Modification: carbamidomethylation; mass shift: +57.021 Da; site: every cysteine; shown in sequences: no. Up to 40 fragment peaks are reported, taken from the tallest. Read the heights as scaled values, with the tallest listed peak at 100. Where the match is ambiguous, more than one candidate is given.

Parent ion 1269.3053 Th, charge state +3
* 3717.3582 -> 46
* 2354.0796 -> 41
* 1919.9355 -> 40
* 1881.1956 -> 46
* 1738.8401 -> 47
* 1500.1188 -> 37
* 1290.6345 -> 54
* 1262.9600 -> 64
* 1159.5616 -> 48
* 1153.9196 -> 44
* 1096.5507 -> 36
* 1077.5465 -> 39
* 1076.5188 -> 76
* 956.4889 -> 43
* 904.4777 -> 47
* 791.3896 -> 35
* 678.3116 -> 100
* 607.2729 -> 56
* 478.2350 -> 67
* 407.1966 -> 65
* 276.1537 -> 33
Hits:
  LSKPCQNKTEISQVGTISANNDKTIGDLIAEAMEK via the M+2 peak 50%
  LSKPCQNKTEISQVGTISANN[Deamidated]DKTIGDLIAEAMEK via the M+1 peak 10%
  LSKPCQNKTEISQVGTISAN[Deamidated]NDKTIGDLIAEAMEK via the M+1 peak 10%
  LSKPCQNKTEISQ[Deamidated]VGTISANNDKTIGDLIAEAMEK via the M+1 peak 10%
  anything else 20%
Peak labels, taking the likeliest candidate:
- 276.1537: y2
- 407.1966: y3
- 478.2350: y4
- 607.2729: y5
- 678.3116: y6
- 791.3896: y7
- 904.4777: y8
- 956.4889: b8
- 1076.5188: y10
- 1262.9600: p-NH3^3+
- 1919.9355: y18

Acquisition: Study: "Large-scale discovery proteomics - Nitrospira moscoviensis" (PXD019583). The sample was sourced from Nitrospira moscoviensis. The enzyme used for digestion was trypsin. Instrument | Q Exactive.